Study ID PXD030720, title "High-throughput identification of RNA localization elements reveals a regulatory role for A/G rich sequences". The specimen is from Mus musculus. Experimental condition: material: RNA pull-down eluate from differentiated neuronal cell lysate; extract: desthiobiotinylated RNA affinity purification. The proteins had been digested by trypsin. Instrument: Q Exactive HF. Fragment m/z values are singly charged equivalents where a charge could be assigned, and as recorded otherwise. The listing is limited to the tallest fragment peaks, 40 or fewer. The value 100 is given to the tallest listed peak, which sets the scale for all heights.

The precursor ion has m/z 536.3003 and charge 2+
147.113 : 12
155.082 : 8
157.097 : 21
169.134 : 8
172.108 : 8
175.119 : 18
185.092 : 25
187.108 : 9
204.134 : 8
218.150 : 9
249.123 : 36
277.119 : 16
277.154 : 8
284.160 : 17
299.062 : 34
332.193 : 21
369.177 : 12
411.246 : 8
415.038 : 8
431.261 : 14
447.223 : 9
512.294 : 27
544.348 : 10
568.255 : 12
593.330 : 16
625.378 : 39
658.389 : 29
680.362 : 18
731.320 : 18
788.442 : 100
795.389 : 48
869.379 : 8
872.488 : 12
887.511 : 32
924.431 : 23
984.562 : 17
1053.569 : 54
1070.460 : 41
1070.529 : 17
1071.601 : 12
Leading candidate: SPVYITHVR
Estimated confidence: 0.99
Lower-ranked matches: none close
PTMs: none | Formula: C49H78N14O13 | Error: -1.1 ppm | Bonds covered: 7 of 8
Labelled peaks:
| m/z | ion |
|---|---|
| 157.097 | a2 |
| 175.119 | y1 |
| 185.092 | b2 |
| 284.160 | b3 |
| 411.246 | y3 |
| 447.223 | b4 |
| 512.294 | y4 |
| 625.378 | y5 |
| 788.442 | y6 |
| 887.511 | y7 |
| 984.562 | y8 |
| 1071.601 | precursor |